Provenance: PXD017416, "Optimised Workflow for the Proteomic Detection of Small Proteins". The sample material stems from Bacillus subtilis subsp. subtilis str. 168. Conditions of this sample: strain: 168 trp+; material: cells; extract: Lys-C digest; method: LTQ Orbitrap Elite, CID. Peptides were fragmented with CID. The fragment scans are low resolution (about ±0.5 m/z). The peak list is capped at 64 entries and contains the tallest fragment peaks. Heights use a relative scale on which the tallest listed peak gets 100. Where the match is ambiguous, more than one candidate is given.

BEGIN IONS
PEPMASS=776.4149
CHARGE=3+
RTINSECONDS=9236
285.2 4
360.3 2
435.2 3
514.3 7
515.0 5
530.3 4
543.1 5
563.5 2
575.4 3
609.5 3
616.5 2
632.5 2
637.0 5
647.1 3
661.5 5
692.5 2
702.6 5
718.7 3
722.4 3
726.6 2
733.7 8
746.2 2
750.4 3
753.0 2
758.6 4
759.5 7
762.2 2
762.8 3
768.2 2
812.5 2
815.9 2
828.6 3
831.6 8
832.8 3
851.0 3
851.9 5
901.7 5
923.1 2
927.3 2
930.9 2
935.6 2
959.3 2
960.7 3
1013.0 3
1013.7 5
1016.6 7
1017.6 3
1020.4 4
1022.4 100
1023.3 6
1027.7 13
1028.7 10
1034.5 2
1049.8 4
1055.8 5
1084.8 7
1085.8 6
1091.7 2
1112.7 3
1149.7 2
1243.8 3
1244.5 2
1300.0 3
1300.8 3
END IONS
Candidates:
- [+43.0058]-LQPGSTIAIMGMGPVGLMAVAAAK (prob. 0.85)
Modified residues: carbamylation on the N-terminus
Molecular formula: C101H175N27O29S3
Error: +0.8 ppm
Cleavages seen: 12 of 23
From protein: Sorbitol dehydrogenase (gutB, Q06004)
Protein positions: 170-193
Residues whose order the peaks leave open: L1-Q2, P3-S5, I7-I9, P14-V15, G16-L17, A19-V20, A21-K24
Assignments: 285.2 = b2 | 360.3 = y4 | 530.3 = y6 | 543.1 = y12(2+) | 637.0 = y14(2+) | 661.5 = y7 | 702.6 = y15(2+) | 831.6 = y9 | 832.8 = y9+i | 851.0 = y18(2+) | 901.7 = y19(2+) | 1022.4 = y22(2+) | 1027.7 = y11 | 1028.7 = y11+i | 1084.8 = y12 | 1085.8 = y12+i | 1112.7 = b11 | 1243.8 = b12 | 1300.8 = b13